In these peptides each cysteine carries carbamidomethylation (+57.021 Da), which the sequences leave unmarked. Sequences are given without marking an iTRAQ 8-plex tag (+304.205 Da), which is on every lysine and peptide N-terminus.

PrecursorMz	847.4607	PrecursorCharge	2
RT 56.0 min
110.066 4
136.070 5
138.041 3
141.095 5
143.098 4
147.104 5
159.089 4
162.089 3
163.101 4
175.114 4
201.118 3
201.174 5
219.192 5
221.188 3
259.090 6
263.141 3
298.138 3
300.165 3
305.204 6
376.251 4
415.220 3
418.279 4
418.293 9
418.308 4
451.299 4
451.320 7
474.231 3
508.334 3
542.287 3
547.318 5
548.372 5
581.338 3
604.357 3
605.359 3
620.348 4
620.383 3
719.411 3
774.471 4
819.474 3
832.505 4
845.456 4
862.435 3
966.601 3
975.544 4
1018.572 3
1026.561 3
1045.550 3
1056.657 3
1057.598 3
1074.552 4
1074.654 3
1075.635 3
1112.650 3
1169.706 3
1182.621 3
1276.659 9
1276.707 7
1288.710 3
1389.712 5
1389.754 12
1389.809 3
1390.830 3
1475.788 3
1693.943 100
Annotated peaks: 547.318 is y5; 862.435 is y7; 975.544 is y8; 1276.659 is y11; 418.293 is b1; 620.348 is b3; 719.411 is b4; 832.505 is b5; 1018.572 is b6; 159.089 is W immonium
Proposed sequence: ISDVLWEAISTR (90%)
Calculated monoisotopic mass: 1692.9353 Da
Explained intensity: 14%
Bond coverage: 6 of 11
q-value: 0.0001
Precursor neutral mass: 1692.907 Da
Stretches of unproven order: S2-D3, A8-R12

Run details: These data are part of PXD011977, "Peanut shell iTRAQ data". Organism of origin: Arachis hypogaea. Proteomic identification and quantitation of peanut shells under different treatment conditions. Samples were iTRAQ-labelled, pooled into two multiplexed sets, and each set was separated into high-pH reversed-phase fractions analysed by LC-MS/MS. Experimental condition: run type: fraction series; material: shell; extract: high-pH reversed-phase peptide fraction; itraq channels: mixed treatment conditions. Proteolysis: trypsin. The experiment used TripleTOF 5600 as its mass spectrometer.